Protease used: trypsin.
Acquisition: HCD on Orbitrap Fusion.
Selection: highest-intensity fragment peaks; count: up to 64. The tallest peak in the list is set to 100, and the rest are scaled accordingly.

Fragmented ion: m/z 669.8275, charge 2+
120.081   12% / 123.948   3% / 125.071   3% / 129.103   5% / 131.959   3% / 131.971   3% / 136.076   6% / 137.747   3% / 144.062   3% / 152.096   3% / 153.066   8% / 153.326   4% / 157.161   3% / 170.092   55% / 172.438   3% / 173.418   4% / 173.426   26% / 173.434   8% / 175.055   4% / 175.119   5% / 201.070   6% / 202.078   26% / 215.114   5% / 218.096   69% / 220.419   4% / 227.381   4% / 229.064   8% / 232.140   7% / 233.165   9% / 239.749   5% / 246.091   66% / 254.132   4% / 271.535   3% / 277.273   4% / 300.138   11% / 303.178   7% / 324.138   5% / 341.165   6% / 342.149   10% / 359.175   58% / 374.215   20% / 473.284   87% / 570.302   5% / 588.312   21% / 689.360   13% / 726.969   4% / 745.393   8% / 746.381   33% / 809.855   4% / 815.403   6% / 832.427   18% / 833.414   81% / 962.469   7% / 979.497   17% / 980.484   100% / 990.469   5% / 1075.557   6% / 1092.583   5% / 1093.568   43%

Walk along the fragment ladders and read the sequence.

The precursor appears at m/z 669.8275 with charge 2+; its neutral mass is 1337.640 Da.

The y series is read from the C-terminus and starts from water plus a proton (19.018):
y1 175.119: +156.101 = R
y2 232.140: +57.021 = G
y3 303.178: +71.038 = A
y4 374.215: +71.037 = A
y5 473.284: +99.069 = V
y6 588.312: +115.028 = perhaps D
y7 689.360: +101.048 = T
y8 746.381: +57.021 = G
y9 833.414: +87.033 = S
y10 980.484: +147.070 = F
y11 1093.568: +113.084 = L/I
From: last y ion; to: whole peptide (MH+); difference: 245.08 = maybe M + N; order not shown

Start at 1.007 (a proton) and follow the b series from the N-terminus:
b2 246.091: +245.084 = maybe M + N; order not shown
b3 359.175: +113.084 = L/I

Sequence with mass gaps: <245.084>LFSGT<115.028>VAAGR. Any L could be I.

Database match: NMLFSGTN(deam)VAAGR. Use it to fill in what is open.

245.084 Da is NM, whose residues add up to 245.083.
115.028 Da is N(deam), whose residues add up to 115.027.
Calculated mass 1337.640 Da; observed 1337.640 Da.

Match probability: 99%
Ion assignments:
immonium F	120.081
y1	175.119
y2-NH3	215.114
a2	218.096
b2-NH3	229.064
y2	232.140
b2	246.091
y3	303.178
b3-H2O	341.165
b3-NH3	342.149
b3	359.175
y4	374.215
y5	473.284
y6	588.312
y7	689.360
y8	746.381
y9-H2O	815.403
y9	833.414
y10-H2O	962.469
y10	980.484
y11-H2O	1075.557
y11	1093.568